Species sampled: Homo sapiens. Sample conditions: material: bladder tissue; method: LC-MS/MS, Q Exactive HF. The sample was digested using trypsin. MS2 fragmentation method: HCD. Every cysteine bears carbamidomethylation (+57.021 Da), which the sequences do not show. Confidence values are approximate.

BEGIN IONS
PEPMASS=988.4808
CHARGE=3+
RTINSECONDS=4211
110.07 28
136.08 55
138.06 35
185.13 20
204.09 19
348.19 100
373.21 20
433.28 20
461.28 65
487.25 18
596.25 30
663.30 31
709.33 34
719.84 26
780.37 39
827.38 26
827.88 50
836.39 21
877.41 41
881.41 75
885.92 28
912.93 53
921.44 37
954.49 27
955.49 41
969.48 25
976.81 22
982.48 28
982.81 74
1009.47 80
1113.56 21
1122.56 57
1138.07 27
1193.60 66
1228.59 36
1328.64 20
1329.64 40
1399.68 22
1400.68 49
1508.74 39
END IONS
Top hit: QSSSEGIHLEHHLSEVALQTALSCSSR (confidence 0.90)
Elemental formula: C122H199N39O45S
Precursor mass error: +0.1 ppm
Share of listed intensity explained: 62%
Backbone bonds with an ion: 10 of 26
Protein match: Protein furry homolog-like (FRYL, O94915)
Organism: Homo sapiens
Neutral mass: 2962.421 Da
Residues whose order the peaks leave open: Q1-I7, H8-L13, S14-E15, S23-R27
Identified fragments: 110.07 = imm. H, 185.13 = internal AL, 373.21 = internal TALS, 596.25 = y5, 663.30 = b12-NH3++, 709.33 = y6, 719.84 = b13-NH3++, 780.37 = y7, 827.38 = b15-H2O++, 827.88 = b15-NH3++, 836.39 = b15++, 877.41 = b16-NH3++, 881.41 = y8, 885.92 = b16++, 912.93 = b17-NH3++, 921.44 = b17++, 969.48 = b18-NH3++, 982.48 = p-H2O+++, 982.81 = p-NH3+++, 1009.47 = y9, 1122.56 = y10, 1138.07 = y20++, 1193.60 = y11, 1508.74 = y14